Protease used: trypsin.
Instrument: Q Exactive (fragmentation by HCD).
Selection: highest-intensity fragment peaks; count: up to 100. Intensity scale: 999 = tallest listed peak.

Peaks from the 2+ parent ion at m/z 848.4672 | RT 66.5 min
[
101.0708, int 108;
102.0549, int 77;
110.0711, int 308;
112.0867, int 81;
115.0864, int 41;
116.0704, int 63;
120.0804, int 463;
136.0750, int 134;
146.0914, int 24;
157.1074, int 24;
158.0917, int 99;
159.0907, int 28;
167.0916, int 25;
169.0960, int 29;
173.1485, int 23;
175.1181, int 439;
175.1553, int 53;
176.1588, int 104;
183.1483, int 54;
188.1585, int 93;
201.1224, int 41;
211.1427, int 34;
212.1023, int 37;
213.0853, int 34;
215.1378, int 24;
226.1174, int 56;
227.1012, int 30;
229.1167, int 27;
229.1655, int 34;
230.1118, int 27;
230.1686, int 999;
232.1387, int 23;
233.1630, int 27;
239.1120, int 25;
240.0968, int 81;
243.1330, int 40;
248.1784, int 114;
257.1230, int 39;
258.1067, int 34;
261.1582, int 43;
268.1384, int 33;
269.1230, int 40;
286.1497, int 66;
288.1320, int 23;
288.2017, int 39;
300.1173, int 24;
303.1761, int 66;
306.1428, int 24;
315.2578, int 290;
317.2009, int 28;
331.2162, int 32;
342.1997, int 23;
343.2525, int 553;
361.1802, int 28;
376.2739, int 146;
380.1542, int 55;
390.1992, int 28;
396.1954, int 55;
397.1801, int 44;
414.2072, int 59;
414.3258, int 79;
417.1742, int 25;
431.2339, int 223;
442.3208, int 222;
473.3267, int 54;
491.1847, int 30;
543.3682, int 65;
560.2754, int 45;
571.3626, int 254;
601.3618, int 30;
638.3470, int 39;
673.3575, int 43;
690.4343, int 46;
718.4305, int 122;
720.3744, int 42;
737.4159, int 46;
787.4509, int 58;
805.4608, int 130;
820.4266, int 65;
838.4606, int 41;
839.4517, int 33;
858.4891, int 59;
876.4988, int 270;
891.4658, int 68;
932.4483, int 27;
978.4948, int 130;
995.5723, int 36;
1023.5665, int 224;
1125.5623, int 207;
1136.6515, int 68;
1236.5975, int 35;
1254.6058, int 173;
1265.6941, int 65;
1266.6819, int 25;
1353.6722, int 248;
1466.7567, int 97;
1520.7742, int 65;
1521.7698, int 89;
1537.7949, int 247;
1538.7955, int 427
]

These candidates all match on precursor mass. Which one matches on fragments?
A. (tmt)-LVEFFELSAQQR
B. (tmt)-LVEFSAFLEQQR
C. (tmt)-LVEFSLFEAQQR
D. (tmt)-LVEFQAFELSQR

Select B ((tmt)-LVEFSAFLEQQR). Matching the b and y ions to the spectrum gives 12 for A, 20 for B, 14 for C and 11 for D.

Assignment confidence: very high, 99%
Fragment annotation: 101.0708 Q immonium; 102.0549 E immonium; 112.0867 R-NH3 immonium; 120.0804 F immonium; 157.1074 y1-H2O; 158.0917 y1-NH3; 175.1181 y1; 201.1224 int. VE-CO; 215.1378 int. LE-CO; 229.1167 int. VE; 230.1118 int. EQ-CO; 230.1686 intact tag; 233.1630 int. FL-CO; 240.0968 int. EQ-H2O; 243.1330 int. LE; 257.1230 int. QQ; 258.1067 int. EQ; 261.1582 int. FL; 286.1497 y2-NH3; 288.1320 int. FSA-H2O; 303.1761 y2; 306.1428 int. FSA; 315.2578 a1; 343.2525 b1; 390.1992 int. FLE; 414.2072 y3-NH3; 414.3258 a2; 431.2339 y3; 442.3208 b2; 543.3682 a3; 560.2754 y4; 571.3626 b3; 673.3575 y5; 690.4343 a4; 718.4305 b4; 787.4509 b5-H2O; 805.4608 b5; 820.4266 y6; 839.4517 p-H2O²⁺; 858.4891 b6-H2O; 876.4988 b6; 891.4658 y7; 978.4948 y8; 995.5723 a7; 1023.5665 b7; 1125.5623 y9; 1136.6515 b8; 1236.5975 y10-H2O; 1254.6058 y10; 1265.6941 b9; 1353.6722 y11